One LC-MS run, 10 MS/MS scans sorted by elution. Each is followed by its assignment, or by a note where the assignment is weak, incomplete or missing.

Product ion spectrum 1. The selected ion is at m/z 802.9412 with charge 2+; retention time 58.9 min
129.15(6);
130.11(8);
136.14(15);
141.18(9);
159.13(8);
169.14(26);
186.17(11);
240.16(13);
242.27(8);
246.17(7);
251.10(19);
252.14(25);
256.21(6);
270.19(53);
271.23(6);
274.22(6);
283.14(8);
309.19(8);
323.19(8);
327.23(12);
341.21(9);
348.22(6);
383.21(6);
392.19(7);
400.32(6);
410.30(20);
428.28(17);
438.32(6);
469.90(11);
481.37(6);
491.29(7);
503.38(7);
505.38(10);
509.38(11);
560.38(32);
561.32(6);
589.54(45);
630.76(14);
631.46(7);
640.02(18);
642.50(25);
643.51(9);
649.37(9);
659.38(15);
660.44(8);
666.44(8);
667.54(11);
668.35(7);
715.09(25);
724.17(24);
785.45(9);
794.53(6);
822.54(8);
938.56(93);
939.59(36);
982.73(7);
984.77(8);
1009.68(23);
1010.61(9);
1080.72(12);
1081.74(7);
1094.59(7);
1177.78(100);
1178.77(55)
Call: unassigned

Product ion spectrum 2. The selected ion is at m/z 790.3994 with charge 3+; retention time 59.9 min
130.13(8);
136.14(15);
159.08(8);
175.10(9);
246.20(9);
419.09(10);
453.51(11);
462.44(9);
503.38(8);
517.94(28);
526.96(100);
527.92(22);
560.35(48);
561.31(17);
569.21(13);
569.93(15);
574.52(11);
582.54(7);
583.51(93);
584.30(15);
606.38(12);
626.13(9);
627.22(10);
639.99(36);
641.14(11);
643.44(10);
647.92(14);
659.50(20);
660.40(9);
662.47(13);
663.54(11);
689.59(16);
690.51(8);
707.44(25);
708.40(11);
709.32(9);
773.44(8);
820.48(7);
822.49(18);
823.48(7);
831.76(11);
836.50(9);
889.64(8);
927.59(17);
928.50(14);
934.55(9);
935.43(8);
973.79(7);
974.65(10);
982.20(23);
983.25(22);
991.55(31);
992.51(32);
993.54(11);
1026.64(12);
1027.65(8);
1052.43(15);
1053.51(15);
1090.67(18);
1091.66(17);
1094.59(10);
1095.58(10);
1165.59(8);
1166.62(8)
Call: RHNNQGESELIVGNLTLNM(ox)GR isolated at M+1 [confident, 99%]
Peak assignments: b9(2+) = 526.96, b10(2+) = 583.51, b11(2+) = 639.99, y9 = 991.55, y6 or b6 = 707.44, b15-H2O(2+) or y15-H2O(2+) = 822.49, y10 = 1090.67, b12(2+) = 689.59, b9 = 1052.43, y5 = 606.38, b10-H2O(2+) = 574.52, y15(2+) or b15(2+) = 831.76, y1 = 175.10, b8(2+) = 462.44, y8 = 934.55, b7 = 836.50, b10 = 1165.59, y7 = 820.48

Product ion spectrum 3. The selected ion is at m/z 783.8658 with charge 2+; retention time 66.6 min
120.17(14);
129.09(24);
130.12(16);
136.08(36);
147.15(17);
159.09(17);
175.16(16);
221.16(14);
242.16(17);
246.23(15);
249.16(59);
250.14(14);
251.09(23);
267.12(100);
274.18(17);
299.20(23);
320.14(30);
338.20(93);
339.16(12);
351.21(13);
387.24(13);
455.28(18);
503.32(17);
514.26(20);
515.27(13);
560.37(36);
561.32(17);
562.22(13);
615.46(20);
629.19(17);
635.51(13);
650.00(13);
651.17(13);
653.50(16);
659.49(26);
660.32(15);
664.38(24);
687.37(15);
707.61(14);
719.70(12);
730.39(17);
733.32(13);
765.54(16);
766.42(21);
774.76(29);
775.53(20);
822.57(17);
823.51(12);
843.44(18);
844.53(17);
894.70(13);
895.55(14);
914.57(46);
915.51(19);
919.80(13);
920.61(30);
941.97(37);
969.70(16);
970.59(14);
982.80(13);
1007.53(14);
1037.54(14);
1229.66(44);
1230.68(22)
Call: EHAPW(diox)ALTDYGFK [probable, 90%]
Peak assignments: b2 = 267.12, b3 = 338.20, b2-H2O = 249.16, y8 = 914.57, y10 = 1229.66, imm. Y = 136.08, b3-H2O = 320.14, precursor-H2O(2+) = 774.76, y1-H2O = 129.09, y10 isotope = 1230.68, y10(2+) = 615.46, y4 = 514.26, y8 isotope = 915.51, y7 = 843.44, y6 = 730.39, y5 = 629.19, y1 = 147.15, imm. F = 120.17, y3 = 351.21

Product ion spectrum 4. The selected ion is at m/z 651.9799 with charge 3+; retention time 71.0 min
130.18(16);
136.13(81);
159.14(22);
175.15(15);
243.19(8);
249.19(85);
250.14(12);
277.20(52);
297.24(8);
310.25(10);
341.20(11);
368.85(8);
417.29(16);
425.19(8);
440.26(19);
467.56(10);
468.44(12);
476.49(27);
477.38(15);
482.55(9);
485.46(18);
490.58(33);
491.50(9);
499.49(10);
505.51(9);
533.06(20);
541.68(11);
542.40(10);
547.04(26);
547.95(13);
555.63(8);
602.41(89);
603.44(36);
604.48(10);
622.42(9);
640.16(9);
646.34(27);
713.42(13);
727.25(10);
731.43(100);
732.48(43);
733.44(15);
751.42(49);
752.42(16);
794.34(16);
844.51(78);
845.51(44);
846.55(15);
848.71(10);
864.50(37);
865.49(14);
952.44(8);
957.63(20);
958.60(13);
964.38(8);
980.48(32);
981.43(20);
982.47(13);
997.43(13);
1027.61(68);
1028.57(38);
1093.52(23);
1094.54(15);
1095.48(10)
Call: QMNQHN(deam)GWLLEGQIER [likely, 65%]; alternatively QMN(deam)QHNGWLLEGQIER [unlikely, 15%]; alternatively anything else [unlikely, 20%]
Positional isomers that this scan does not fully resolve.
Peak assignments (top candidate): y6 = 731.43, y5 = 602.41, y7 = 844.51, y7 isotope = 845.51, y6 isotope = 732.48, y5 isotope = 603.44, precursor-H2O(3+) = 646.34, b9-H2O(2+) = 547.04, imm. W = 159.14, y8 = 957.63, b7-NH3 = 794.34, y3 = 417.29, y1 = 175.15, b8 = 997.43, y8 isotope = 958.60, y6-H2O = 713.42, b8(2+) = 499.49, y12(2+) = 727.25, b2-NH3 = 243.19

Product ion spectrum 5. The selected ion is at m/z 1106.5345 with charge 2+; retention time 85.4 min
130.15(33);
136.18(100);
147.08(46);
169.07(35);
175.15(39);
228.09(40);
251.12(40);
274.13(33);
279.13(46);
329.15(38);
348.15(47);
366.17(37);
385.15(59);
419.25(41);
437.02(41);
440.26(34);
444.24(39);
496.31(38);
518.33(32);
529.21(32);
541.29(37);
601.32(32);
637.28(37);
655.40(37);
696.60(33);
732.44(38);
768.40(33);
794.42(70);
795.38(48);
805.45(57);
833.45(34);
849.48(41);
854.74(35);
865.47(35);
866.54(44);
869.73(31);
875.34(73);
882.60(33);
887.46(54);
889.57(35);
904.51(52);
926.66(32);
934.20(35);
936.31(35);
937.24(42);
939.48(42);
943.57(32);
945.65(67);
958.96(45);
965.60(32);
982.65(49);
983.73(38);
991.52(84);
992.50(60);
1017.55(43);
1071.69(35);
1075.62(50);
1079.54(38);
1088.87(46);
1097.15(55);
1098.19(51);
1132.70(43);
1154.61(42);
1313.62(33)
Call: GNNGNTLDLGTYGTTTLDEVR isolated at M+1 [probable, 90%]
Peak assignments: imm. Y = 136.18, y9 = 991.52, y9 isotope = 992.50, precursor-H2O(2+) = 1097.15, y10 = 1154.61, y1 = 175.15, y6 = 732.44, y7 = 833.45, b8-H2O = 768.40, y2 = 274.13, y4 = 518.33

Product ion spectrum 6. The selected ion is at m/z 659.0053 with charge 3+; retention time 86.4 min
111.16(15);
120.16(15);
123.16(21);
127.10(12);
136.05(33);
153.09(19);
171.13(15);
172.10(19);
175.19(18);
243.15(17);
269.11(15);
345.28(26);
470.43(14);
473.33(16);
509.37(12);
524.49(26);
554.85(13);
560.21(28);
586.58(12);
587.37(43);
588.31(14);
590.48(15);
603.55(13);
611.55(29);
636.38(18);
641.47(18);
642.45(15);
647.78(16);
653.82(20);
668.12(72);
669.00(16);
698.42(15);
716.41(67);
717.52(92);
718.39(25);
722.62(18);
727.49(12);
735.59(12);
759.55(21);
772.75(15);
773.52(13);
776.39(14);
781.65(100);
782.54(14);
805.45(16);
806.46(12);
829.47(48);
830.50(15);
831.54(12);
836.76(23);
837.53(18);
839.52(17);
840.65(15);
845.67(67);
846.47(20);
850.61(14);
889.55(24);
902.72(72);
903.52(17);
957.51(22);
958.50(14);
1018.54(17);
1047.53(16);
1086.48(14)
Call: GNNQQVLLEQLENQGIR with a sodium ion in place of a proton (+21.982 Da); the site is not settled [probable, 90%]
Peak assignments: y13(2+) = 781.65, y12(2+) = 717.52, y15(2+) = 902.72, y11(2+) = 668.12, y14(2+) = 845.67, y6 = 716.41, y7 = 829.47, y5 = 587.37, y10(2+) = 611.55, y3 = 345.28, y8 = 957.51, b2 = 172.10, b6 = 641.47, y1 = 175.19, b9 = 1018.54, y4 = 473.33, y7 isotope = 830.50, y6-H2O = 698.42, b3-NH3 = 269.11, y5 isotope = 588.31, y8 isotope = 958.50, y9(2+) = 554.85

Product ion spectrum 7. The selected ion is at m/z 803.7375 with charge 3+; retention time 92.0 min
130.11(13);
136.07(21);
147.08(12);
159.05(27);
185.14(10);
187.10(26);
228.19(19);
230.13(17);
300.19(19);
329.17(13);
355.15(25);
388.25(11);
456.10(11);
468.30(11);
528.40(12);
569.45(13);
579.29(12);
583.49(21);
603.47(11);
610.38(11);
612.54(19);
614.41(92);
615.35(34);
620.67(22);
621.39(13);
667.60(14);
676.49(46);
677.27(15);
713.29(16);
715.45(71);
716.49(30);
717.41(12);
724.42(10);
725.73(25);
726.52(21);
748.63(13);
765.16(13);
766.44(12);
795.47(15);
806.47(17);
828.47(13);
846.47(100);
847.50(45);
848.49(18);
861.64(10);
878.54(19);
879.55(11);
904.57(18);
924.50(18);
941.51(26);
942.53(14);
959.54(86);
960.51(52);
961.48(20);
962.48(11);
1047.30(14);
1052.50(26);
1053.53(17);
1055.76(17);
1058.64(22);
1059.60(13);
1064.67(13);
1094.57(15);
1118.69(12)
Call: DALNN(deam)VHITDEQVLMTPEQLK [possible, 50%]; alternatively DALN(deam)NVHITDEQVLMTPEQLK [unlikely, 35%]; alternatively anything else [unlikely, 15%]
Positional isomers that this scan does not fully resolve.
Peak assignments (top candidate): y7 = 846.47, y5 = 614.41, y8 = 959.54, y6 = 715.45, y8 isotope = 960.51, b12(2+) = 676.49, y7 isotope = 847.50, y5 isotope = 615.35, y6 isotope = 716.49, a2 = 159.05, b2 = 187.10, y9 = 1058.64, b11(2+) = 612.54, b3 = 300.19, b8 = 878.54, y18(2+) = 1055.76, b10 = 1094.57, y7-H2O = 828.47, y9 isotope = 1059.60, y1-NH3 = 130.11, y1 = 147.08, y13(2+) = 766.44, y3 = 388.25, b8 isotope = 879.55, b11-H2O(2+) = 603.47

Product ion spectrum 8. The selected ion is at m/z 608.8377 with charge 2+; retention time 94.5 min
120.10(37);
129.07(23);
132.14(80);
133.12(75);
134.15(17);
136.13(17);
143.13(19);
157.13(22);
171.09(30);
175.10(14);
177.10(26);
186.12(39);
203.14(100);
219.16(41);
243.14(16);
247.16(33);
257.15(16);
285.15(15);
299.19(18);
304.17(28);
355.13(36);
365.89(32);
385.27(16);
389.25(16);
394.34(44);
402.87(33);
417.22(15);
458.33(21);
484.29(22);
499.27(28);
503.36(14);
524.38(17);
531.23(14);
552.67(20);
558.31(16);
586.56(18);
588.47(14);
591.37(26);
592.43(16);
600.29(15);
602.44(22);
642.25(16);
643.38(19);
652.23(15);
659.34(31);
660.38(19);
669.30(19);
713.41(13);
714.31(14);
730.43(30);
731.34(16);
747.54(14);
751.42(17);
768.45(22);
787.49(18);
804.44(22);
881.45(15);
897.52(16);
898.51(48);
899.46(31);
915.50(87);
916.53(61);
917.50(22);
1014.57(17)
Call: FVGINQAGQVAL [confident, 99%]
Peak assignments: y2 = 203.14, b9 = 915.50, y1 = 132.14, b9 isotope = 916.53, b9-NH3 = 898.51, a2 = 219.16, b2 = 247.16, b9-NH3 isotope = 899.46, b6 = 659.34, b7 = 730.43, b3 = 304.17, b8 = 787.49, b10 = 1014.57, b6-NH3 = 642.25, a4 = 389.25, b9-H2O = 897.52, b7 isotope = 731.34, y6 = 558.31, b4 = 417.22, b5 = 531.23, a5 = 503.36, b7-NH3 = 713.41

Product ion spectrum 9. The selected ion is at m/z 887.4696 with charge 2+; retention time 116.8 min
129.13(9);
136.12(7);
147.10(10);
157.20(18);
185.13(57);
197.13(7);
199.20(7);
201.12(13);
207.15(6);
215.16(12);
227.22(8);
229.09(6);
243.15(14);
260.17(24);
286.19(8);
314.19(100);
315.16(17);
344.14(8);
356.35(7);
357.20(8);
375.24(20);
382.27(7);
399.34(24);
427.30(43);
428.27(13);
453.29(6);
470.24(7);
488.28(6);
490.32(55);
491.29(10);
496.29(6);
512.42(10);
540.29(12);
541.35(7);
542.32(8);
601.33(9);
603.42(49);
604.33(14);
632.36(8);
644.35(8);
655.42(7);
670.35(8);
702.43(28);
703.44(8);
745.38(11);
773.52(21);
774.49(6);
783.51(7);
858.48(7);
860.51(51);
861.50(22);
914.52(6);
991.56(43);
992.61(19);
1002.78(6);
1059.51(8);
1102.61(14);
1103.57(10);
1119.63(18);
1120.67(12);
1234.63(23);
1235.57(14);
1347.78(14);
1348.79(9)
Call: LAEILDQMSAVLN(deam)DLK [confident, 99%]
Peak assignments: b3 = 314.19, b2 = 185.13, y4 = 490.32, y8 = 860.51, y5 = 603.42, b4 = 427.30, y9 = 991.56, y6 = 702.43, y2 = 260.17, a4 = 399.34, y11 = 1234.63, y8 isotope = 861.50, y7 = 773.52, y3 = 375.24, y9 isotope = 992.61, y10 = 1119.63, a2 = 157.20, y10-NH3 = 1102.61, y11 isotope = 1235.57, y12 = 1347.78, y2-NH3 = 243.15, y5 isotope = 604.33, b4 isotope = 428.27, y10 isotope = 1120.67, b5 = 540.29, y4 isotope = 491.29, y10-NH3 isotope = 1103.57, y1 = 147.10, a5 = 512.42, y1-H2O = 129.13, y12 isotope = 1348.79, y6 isotope = 703.44, a3 = 286.19, y3-H2O = 357.20, b6 = 655.42, b7 = 783.51, y7 isotope = 774.49, b8 = 914.52, y9(2+) = 496.29

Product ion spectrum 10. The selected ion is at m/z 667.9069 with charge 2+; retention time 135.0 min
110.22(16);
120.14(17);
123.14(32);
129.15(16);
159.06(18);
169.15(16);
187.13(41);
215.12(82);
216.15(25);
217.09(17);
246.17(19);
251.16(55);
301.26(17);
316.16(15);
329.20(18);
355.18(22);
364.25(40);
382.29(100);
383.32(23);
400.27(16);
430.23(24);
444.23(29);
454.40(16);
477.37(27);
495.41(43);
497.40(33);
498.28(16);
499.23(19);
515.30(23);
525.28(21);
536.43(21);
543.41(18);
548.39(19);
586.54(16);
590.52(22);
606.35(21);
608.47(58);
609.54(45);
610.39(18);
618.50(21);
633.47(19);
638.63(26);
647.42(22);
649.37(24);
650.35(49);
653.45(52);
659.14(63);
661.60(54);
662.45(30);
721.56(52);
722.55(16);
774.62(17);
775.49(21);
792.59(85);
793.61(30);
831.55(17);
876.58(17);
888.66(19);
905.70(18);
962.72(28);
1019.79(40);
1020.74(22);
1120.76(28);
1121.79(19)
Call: VDTGGLALLLHLI [confident, 99%]
Peak assignments: y3 = 382.29, y7 = 792.59, b2 = 215.12, precursor-H2O(2+) = 659.14, y5 = 608.47, y6 = 721.56, y4 = 495.41, a2 = 187.13, y10 = 1019.79, y3-H2O = 364.25, y7 isotope = 793.61, y9 = 962.72, y11 = 1120.76, y4-H2O = 477.37, b5 = 430.23, a6 = 515.30, y3 isotope = 383.32, b4-H2O = 355.18, y5-H2O = 590.52, y10 isotope = 1020.74, y12(2+) = 618.50, b6-H2O = 525.28, y11 isotope = 1121.79, b6 = 543.41, y8 = 905.70, y7-H2O = 774.62, y6 isotope = 722.55, imm. H = 110.22, b3 = 316.16

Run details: Digestion was done with trypsin. Measured on Orbitrap Fusion (HCD). MS2 resolution: low (0.5 m/z tolerance).